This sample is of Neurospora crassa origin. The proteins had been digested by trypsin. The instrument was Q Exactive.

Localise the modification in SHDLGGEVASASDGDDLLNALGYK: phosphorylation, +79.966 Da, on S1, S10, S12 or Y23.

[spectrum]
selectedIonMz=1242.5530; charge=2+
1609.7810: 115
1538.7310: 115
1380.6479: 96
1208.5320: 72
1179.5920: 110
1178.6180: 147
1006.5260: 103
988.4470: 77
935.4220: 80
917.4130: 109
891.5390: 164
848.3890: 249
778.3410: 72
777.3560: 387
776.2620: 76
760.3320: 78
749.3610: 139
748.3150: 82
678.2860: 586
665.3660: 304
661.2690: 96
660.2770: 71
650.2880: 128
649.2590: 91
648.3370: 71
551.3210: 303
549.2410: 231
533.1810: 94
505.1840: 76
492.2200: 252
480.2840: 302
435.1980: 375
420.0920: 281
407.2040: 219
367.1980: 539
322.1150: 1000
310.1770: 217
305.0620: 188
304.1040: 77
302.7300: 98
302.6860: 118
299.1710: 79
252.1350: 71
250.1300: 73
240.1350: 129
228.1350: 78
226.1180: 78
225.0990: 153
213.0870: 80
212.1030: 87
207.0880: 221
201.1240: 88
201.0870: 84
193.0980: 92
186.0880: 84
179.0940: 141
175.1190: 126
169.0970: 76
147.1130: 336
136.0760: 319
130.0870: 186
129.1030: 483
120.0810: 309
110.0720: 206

Compatible with b2 at 305.0620, b3 at 420.0920 and y15 at 1538.7310: S1. Not compatible: S10. Compatible with b2 at 305.0620, b3 at 420.0920 and y15 at 1538.7310: S1. Not compatible: S12. The signal assigned to y3 at 367.1980, y5 at 551.3210 and y6 at 665.3660 is compatible with S1 and not with Y23. Site assignment: S1 (S[Phospho]HDLGGEVASASDGDDLLNALGYK).

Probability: 99%
Identified fragments:
imm. H	110.0720
y1-H2O	129.1030
y1-NH3	130.0870
imm. Y	136.0760
y1	147.1130
internal NA	186.0880
b2-H3PO4	207.0880
internal LN	228.1350
internal LNA	299.1710
b2	305.0620
y2	310.1770
b3-H3PO4	322.1150
y3	367.1980
b3	420.0920
b4-H3PO4	435.1980
y4	480.2840
b5-H3PO4	492.2200
a4	505.1840
b4	533.1810
b6-H3PO4	549.2410
y5	551.3210
y6-NH3	648.3370
y6	665.3660
b7-H3PO4	678.2860
b16-H3PO4(2+)	748.3150
b7	776.2620
b8-H3PO4	777.3560
b9-H3PO4	848.3890
y8	891.5390
b10-H3PO4	935.4220
y11	1178.6180
b13-H3PO4	1208.5320
y13	1380.6479
y15	1538.7310
y16	1609.7810